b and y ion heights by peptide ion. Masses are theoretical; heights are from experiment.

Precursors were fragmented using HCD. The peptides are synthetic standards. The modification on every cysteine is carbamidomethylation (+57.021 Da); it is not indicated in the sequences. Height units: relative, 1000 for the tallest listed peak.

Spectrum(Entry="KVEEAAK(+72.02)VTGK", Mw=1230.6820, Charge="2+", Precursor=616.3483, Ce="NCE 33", productMz=np.array([147.113, 204.134, 228.171, 305.182, 338.205, 357.213, 404.250, 414.727, 486.256, 514.785, 557.293, 604.366, 628.330, 675.404, 828.446, 875.483, 927.515, 1004.526, 1028.562, 1085.584, 1103.594]), y=np.array([275, 288, 143, 425, 12, 89, 232, 41, 54, 25, 71, 161, 84, 125, 152, 266, 118, 1000, 44, 40, 421]), label=["y1", "y2", "b2", "y3", "y6++", "b3", "y4", "b7++", "b4", "b9++", "b5", "y5", "b6", "y6", "b7", "y8", "b8", "y9", "b9", "b10", "y10"])

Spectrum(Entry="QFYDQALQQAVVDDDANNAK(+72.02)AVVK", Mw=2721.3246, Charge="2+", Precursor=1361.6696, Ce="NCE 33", productMz=np.array([147.113, 246.181, 276.134, 416.287, 554.225, 616.403, 1193.559, 1216.617, 1331.644, 1430.712, 1529.781]), y=np.array([334, 376, 368, 524, 861, 489, 423, 376, 1000, 725, 436]), label=["y1", "y2", "b2", "y4", "b4", "y5", "b10", "y11", "y12", "y13", "y14"])

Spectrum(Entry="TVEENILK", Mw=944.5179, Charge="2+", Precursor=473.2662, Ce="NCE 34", productMz=np.array([147.113, 201.123, 244.166, 260.197, 373.281, 487.324, 616.366, 686.336, 745.409]), y=np.array([718, 668, 139, 457, 69, 136, 249, 82, 1000]), label=["y1", "b2", "y4++", "y2", "y3", "y4", "y5", "b6", "y6"])

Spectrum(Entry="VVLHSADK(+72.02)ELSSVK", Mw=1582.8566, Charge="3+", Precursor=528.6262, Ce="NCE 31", productMz=np.array([147.113, 199.144, 246.181, 267.168, 312.228, 333.213, 420.245, 431.748, 449.287, 461.753, 526.275, 533.329, 536.319, 568.296, 607.356, 626.333, 636.825, 662.372, 693.367, 719.383, 722.383, 742.901, 862.488, 922.499, 977.515, 1048.552, 1051.542, 1135.584, 1272.643]), y=np.array([1000, 411, 314, 79, 60, 242, 757, 31, 48, 112, 58, 833, 35, 48, 49, 56, 609, 746, 294, 22, 281, 177, 125, 212, 51, 5, 127, 594, 68]), label=["y1", "b2", "y2", "y5++", "b3", "y3", "y4", "y7++", "b4", "b8++", "b9++", "y5", "b5", "y10++", "b6", "b11++", "y11++", "y6", "y12++", "b13++", "b7", "y13++", "y7", "b8", "y8", "y9", "b9", "y10", "y11"])

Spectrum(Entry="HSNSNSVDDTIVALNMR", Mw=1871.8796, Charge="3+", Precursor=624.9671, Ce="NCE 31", productMz=np.array([175.119, 225.098, 270.612, 302.665, 306.159, 314.128, 339.141, 352.200, 363.662, 420.202, 426.173, 478.689, 529.213, 533.286, 540.216, 604.324, 627.248, 703.392, 726.317, 784.371, 816.476, 841.344, 917.524, 956.370, 1032.551, 1057.418, 1147.578, 1170.502, 1340.608]), y=np.array([1000, 16, 13, 10, 39, 64, 8, 12, 6, 134, 42, 46, 119, 212, 53, 413, 167, 705, 108, 49, 87, 67, 34, 65, 41, 143, 24, 38, 7]), label=["y1", "b2", "b5++", "y5++", "y2", "b6++", "b3", "y6++", "b7++", "y3", "b4", "b9++", "b10++", "y4", "b5", "y5", "b6", "y6", "b7", "b15++", "y7", "b8", "y8", "b9", "y9", "b10", "y10", "b11", "b13"])

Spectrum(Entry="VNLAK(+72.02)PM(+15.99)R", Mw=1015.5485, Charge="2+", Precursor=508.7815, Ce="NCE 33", productMz=np.array([175.119, 214.119, 310.165, 322.154, 327.203, 345.684, 398.240, 402.226, 419.207, 598.356, 619.323, 690.360, 803.444, 917.487]), y=np.array([109, 1000, 41, 26, 212, 37, 46, 56, 758, 21, 464, 768, 387, 172]), label=["y1", "b2", "y4++", "y2", "b3", "y5++", "b4", "y6++", "y3", "b5", "y4", "y5", "y6", "y7"])

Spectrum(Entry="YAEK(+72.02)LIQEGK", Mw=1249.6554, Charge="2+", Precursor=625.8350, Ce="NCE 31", productMz=np.array([147.113, 204.134, 235.108, 333.177, 344.205, 364.150, 444.263, 461.235, 508.785, 524.271, 544.303, 564.266, 574.320, 677.350, 687.404, 790.435, 887.520, 918.493, 1016.562, 1087.599, 1104.557]), y=np.array([348, 576, 1000, 574, 39, 194, 127, 711, 37, 68, 35, 221, 824, 203, 764, 19, 476, 16, 515, 322, 3]), label=["y1", "y2", "b2", "y3", "y6++", "b3", "y7++", "y4", "y8++", "b8++", "y9++", "b4", "y5", "b5", "y6", "b6", "y7", "b7", "y8", "y9", "b9"])

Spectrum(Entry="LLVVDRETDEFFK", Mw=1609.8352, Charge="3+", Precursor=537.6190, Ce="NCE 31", productMz=np.array([147.113, 221.128, 227.175, 294.181, 326.244, 343.163, 393.687, 425.312, 441.250, 536.259, 570.292, 593.772, 643.307, 659.338, 685.319, 692.841, 749.383, 786.367, 915.409, 1041.557, 1071.510, 1170.600, 1186.537, 1285.606]), y=np.array([316, 3, 353, 252, 18, 2, 1, 4, 80, 106, 102, 111, 371, 6, 10, 1000, 311, 12, 11, 2, 7, 5, 2, 9]), label=["y1", "y3++", "b2", "y2", "b3", "y5++", "y6++", "b4", "y3", "y8++", "y4", "y9++", "y10++", "b11++", "y5", "y11++", "y12++", "y6", "y7", "b9", "y8", "b10", "y9", "y10"])

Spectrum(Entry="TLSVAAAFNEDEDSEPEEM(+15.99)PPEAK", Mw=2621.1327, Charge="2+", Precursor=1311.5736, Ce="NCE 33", productMz=np.array([147.113, 215.139, 541.298, 688.333, 1043.471]), y=np.array([54, 69, 1000, 157, 225]), label=["y1", "b2", "y5", "y6", "y9"])

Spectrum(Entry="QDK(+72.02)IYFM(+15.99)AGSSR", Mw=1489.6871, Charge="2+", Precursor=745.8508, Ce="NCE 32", productMz=np.array([175.119, 244.093, 262.151, 312.642, 349.183, 386.176, 406.204, 444.209, 467.708, 477.242, 524.250, 543.252, 557.293, 571.763, 615.279, 624.277, 681.822, 720.356, 771.345, 934.409, 1047.493, 1085.497, 1142.519, 1229.551, 1247.609, 1362.636]), y=np.array([222, 164, 52, 4, 66, 24, 199, 582, 21, 214, 23, 2, 91, 1, 1, 184, 6, 15, 394, 1000, 434, 4, 10, 1, 87, 10]), label=["y1", "b2", "y2", "y6++", "y3", "y7++", "y4", "b3", "y8++", "y5", "y9++", "b8++", "b4", "b9++", "b10++", "y6", "y11++", "b5", "y7", "y8", "y9", "b8", "b9", "b10", "y10", "y11"])

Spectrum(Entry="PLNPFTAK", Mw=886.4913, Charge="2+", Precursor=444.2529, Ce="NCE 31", productMz=np.array([147.113, 211.144, 218.150, 282.163, 319.198, 325.187, 339.184, 395.727, 422.240, 466.266, 563.319, 569.308, 670.356, 677.362, 790.446]), y=np.array([328, 698, 163, 34, 255, 399, 21, 4, 30, 90, 868, 40, 13, 1000, 538]), label=["y1", "b2", "y2", "y5++", "y3", "b3", "y6++", "y7++", "b4", "y4", "y5", "b5", "b6", "y6", "y7"])